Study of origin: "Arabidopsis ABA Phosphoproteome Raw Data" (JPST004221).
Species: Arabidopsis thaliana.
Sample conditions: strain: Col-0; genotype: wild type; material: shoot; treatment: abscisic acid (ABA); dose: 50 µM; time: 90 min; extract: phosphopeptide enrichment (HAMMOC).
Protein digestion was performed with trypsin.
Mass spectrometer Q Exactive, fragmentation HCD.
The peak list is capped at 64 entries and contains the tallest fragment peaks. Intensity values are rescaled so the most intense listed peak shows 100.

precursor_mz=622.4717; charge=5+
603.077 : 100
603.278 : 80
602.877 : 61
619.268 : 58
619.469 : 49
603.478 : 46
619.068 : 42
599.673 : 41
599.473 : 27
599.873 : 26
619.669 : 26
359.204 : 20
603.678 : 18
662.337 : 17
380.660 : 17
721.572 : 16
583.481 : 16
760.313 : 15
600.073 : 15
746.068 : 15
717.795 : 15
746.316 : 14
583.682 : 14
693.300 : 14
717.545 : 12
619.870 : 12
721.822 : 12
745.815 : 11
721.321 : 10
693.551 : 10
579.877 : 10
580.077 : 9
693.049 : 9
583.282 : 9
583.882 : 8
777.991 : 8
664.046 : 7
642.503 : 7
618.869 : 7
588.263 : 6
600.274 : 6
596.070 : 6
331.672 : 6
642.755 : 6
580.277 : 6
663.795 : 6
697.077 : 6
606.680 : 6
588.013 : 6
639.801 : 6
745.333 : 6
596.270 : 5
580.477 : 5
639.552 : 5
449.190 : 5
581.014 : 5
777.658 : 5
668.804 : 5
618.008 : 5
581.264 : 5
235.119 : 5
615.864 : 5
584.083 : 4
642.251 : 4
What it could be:
#1 KLTTVHSDNNNRNEFS(ph)HHHPHS(ph)PSR (25%)
#2 KLTTVHS(ph)DNNNRNEFSHHHPHS(ph)PSR (20%)
#3 KLTT(ph)VHSDNNNRNEFSHHHPHS(ph)PSR (5%)
#4 KLT(ph)TVHSDNNNRNEFSHHHPHS(ph)PSR (5%)
Precursor neutral mass: 3107.322 Da
Peak identities (top candidate):
603.077 : 100 = p-H3PO4^5+ isotope
603.278 : 80 = p-H3PO4^5+ 2nd isotope
602.877 : 61 = p-H3PO4^5+
619.268 : 58 = p-NH3^5+ isotope
619.469 : 49 = p-NH3^5+ 2nd isotope
603.478 : 46 = p-H3PO4^5+ 3rd isotope
619.068 : 42 = p-NH3^5+
599.673 : 41 = none
599.473 : 27 = none
599.873 : 26 = none
619.669 : 26 = p-NH3^5+ 3rd isotope
359.204 : 20 = y3
603.678 : 18 = none
662.337 : 17 = y6-H3PO4
380.660 : 17 = y6^2+
721.572 : 16 = none
583.481 : 16 = none
760.313 : 15 = y6
600.073 : 15 = none
746.068 : 15 = none
717.795 : 15 = none
746.316 : 14 = none
583.682 : 14 = none
693.300 : 14 = none
717.545 : 12 = none
619.870 : 12 = none
721.822 : 12 = none
745.815 : 11 = none
721.321 : 10 = none
693.551 : 10 = none
579.877 : 10 = none
580.077 : 9 = none
693.049 : 9 = none
583.282 : 9 = none
583.882 : 8 = none
777.991 : 8 = none
664.046 : 7 = none
642.503 : 7 = none
618.869 : 7 = p-H2O^5+
588.263 : 6 = none
600.274 : 6 = none
596.070 : 6 = none
331.672 : 6 = y6-H3PO4^2+
642.755 : 6 = none
580.277 : 6 = none
663.795 : 6 = none
697.077 : 6 = none
606.680 : 6 = none
588.013 : 6 = none
639.801 : 6 = none
745.333 : 6 = none
596.270 : 5 = none
580.477 : 5 = none
639.552 : 5 = none
449.190 : 5 = y7^2+
581.014 : 5 = none
777.658 : 5 = none
668.804 : 5 = none
618.008 : 5 = none
581.264 : 5 = none
235.119 : 5 = none
615.864 : 5 = none
584.083 : 4 = none
642.251 : 4 = none